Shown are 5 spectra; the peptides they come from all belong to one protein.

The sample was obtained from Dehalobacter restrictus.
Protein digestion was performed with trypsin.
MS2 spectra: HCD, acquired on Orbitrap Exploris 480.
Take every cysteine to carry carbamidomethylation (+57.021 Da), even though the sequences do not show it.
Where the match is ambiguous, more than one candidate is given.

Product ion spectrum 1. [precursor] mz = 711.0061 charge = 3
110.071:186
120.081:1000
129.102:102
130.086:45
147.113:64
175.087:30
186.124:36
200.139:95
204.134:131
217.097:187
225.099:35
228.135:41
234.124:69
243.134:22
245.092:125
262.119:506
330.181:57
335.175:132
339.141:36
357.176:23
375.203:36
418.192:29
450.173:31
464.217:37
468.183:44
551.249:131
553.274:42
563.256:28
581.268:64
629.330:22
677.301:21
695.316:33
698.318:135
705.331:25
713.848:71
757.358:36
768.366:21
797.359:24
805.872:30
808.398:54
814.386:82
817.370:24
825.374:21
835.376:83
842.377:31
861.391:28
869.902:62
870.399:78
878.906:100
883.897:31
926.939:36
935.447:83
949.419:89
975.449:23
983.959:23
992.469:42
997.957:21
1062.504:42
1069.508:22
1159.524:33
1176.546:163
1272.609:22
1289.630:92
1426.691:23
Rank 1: FNIENSHININHFSEMGK (99%)
What each peak is: 147.113 y1; 204.134 y2; 335.175 y3; 464.217 y4; 551.249 y5; 698.318 y6; 835.376 y7; 418.192 y7^2; 949.419 y8; 1062.504 y9; 1176.546 y10; 1289.630 y11; 1426.691 y12; 713.848 y12^2; 757.358 y13^2; 814.386 y14^2; 878.906 y15^2; 935.447 y16^2; 992.469 y17^2; 262.119 b2; 375.203 b3; 842.377 b7; 1069.508 b9; 129.102 y1-18; 130.086 y1-17; 186.124 y2-18; 817.370 y7-18; 1159.524 y10-17; 1272.609 y11-17; 805.872 y14-17^2; 869.902 y15-18^2; 870.399 y15-17^2; 926.939 y16-17^2; 245.092 b2-17; 234.124 a2; 200.139 internal-NI-28; 225.099 internal-SH; 228.135 internal-NI; 243.134 internal-IE; 339.141 internal-NSH; 357.176 internal-NIE; 468.183 internal-ENSH; 110.071 H immonium; 120.081 F immonium

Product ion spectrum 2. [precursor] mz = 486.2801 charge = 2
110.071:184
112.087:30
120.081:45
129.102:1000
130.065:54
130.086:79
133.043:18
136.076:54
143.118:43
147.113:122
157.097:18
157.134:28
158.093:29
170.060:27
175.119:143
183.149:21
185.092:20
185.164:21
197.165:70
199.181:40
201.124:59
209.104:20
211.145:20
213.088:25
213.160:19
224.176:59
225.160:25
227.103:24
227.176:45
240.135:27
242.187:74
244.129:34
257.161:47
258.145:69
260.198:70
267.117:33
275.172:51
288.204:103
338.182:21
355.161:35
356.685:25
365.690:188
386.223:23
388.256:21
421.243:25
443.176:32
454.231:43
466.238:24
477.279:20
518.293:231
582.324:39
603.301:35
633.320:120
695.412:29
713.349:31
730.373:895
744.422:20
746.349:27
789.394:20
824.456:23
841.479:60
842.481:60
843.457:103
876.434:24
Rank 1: KLPDTEIR (99%)
What each peak is: 175.119 y1; 288.204 y2; 518.293 y4; 633.320 y5; 730.373 y6; 365.690 y6^2; 843.457 y7; 242.187 b2; 158.093 y1-17; 713.349 y6-17; 356.685 y6-18^2; 224.176 b2-18; 225.160 b2-17; 477.279 parent-18^2; 183.149 internal-LP-28; 185.092 internal-PD-28; 211.145 internal-LP; 213.088 internal-PD; 443.176 internal-PDTE; 112.087 R-17 immonium

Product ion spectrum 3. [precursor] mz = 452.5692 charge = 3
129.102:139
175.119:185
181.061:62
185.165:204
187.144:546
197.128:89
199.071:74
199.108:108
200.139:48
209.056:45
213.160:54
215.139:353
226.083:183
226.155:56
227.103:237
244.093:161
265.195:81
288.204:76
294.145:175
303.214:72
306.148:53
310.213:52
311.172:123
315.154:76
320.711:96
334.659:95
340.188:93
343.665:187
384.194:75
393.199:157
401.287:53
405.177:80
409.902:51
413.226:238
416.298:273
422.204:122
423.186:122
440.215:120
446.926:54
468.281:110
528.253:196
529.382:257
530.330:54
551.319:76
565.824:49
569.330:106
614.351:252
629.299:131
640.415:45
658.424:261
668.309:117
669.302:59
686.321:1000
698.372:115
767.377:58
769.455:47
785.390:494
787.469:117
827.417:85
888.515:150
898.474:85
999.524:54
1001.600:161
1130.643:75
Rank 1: ENITLVGTDTHR (99%)
What each peak is: 175.119 y1; 413.226 y3; 528.253 y4; 629.299 y5; 315.154 y5^2; 686.321 y6; 343.665 y6^2; 785.390 y7; 393.199 y7^2; 898.474 y8; 999.524 y9; 244.093 b2; 306.148 y5-18^2; 668.309 y6-18; 669.302 y6-17; 334.659 y6-18^2; 767.377 y7-18; 384.194 y7-18^2; 226.083 b2-18; 440.215 b4-18; 185.165 internal-LV-28; 187.144 internal-IT-28; 197.128 internal-IT-18; 213.160 internal-LV; 215.139 internal-IT
Probable second peptide in the scan: KPELTEELIRK (3+), giving 226.155 b2; 303.214 y2; 416.298 y3; 468.281 b4; 529.382 y4; 569.330 b5; 658.424 y5; 698.372 b6; 787.469 y6; 827.417 b7; 888.515 y7; 1001.600 y8; 1130.643 y9

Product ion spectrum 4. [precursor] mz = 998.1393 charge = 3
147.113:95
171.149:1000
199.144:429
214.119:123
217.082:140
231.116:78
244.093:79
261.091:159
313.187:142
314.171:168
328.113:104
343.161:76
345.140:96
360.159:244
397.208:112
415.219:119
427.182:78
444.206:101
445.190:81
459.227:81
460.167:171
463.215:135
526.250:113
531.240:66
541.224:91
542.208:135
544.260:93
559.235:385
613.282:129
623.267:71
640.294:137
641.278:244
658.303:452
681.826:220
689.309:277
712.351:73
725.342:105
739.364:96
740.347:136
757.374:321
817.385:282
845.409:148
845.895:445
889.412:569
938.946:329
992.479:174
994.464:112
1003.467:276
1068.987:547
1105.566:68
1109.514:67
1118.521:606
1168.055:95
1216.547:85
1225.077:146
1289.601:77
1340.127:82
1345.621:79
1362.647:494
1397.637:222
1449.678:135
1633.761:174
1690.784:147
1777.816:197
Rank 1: VVDTENVVMEVSGPSSPCIFRPESNDK (99%)
What each peak is: 147.113 y1; 463.215 y4; 689.309 y6; 845.409 y7; 992.479 y8; 1105.566 y9; 1362.647 y11; 681.826 y11^2; 1449.678 y12; 725.342 y12^2; 1633.761 y14; 817.385 y14^2; 1690.784 y15; 845.895 y15^2; 1777.816 y16; 889.412 y16^2; 938.946 y17^2; 1003.467 y18^2; 1068.987 y19^2; 1118.521 y20^2; 1168.055 y21^2; 1225.077 y22^2; 1289.601 y23^2; 1340.127 y24^2; 1397.637 y25^2; 199.144 b2; 314.171 b3; 415.219 b4; 544.260 b5; 658.303 b6; 757.374 b7; 1345.621 y11-17; 994.464 y18-18^2; 1109.514 y20-18^2; 397.208 b4-18; 526.250 b5-18; 640.294 b6-18; 641.278 b6-17; 739.364 b7-18; 740.347 b7-17; 171.149 a2; 214.119 internal-NV; 217.082 internal-DT; 231.116 internal-VM; 244.093 internal-EN; 261.091 internal-ME; 313.187 internal-NVV; 343.161 internal-ENV; 345.140 internal-TEN; 360.159 internal-VME; 444.206 internal-TENV; 445.190 internal-VDTE; 459.227 internal-VVME; 460.167 internal-DTEN

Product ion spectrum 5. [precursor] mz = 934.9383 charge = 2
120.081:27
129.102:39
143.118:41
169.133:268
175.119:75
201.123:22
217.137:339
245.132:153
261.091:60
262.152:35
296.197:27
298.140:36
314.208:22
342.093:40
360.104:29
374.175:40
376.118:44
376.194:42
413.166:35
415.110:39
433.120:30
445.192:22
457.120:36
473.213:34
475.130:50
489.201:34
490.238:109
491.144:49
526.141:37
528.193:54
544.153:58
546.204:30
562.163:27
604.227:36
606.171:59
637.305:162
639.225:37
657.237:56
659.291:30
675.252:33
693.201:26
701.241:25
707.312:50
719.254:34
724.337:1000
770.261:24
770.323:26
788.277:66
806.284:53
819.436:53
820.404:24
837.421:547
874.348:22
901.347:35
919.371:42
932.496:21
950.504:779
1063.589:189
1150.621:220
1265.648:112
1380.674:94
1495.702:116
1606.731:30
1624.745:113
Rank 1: LMEDDDSILISFNNSR (99%)
What each peak is: 175.119 y1; 262.152 y2; 376.194 y3; 490.238 y4; 637.305 y5; 724.337 y6; 837.421 y7; 950.504 y8; 1063.589 y9; 1150.621 y10; 1265.648 y11; 1380.674 y12; 1495.702 y13; 1624.745 y14; 245.132 b2; 374.175 b3; 489.201 b4; 604.227 b5; 719.254 b6; 806.284 b7; 919.371 b8; 473.213 y4-17; 707.312 y6-17; 932.496 y8-18; 1606.731 y14-18; 701.241 b6-18; 788.277 b7-18; 217.137 a2; 201.123 internal-SI; 261.091 internal-ME; 296.197 internal-SIL-18; 314.208 internal-SIL; 342.093 internal-EDD-18; 360.104 internal-EDD; 376.118 internal-MED; 433.120 internal-DDDS; 475.130 internal-EDDD; 491.144 internal-MEDD; 120.081 F immonium

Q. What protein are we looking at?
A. Beta sliding clamp (dnaN, A0A857DEU1).

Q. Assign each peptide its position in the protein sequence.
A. KLPDTEIR (80-87), ENITLVGTDTHR (163-174), LMEDDDSILISFNNSR (204-219), FNIENSHININHFSEMGK (283-300), VVDTENVVMEVSGPSSPCIFRPESNDK (329-355).

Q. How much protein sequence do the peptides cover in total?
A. 22%, that is 81 of 365 residues.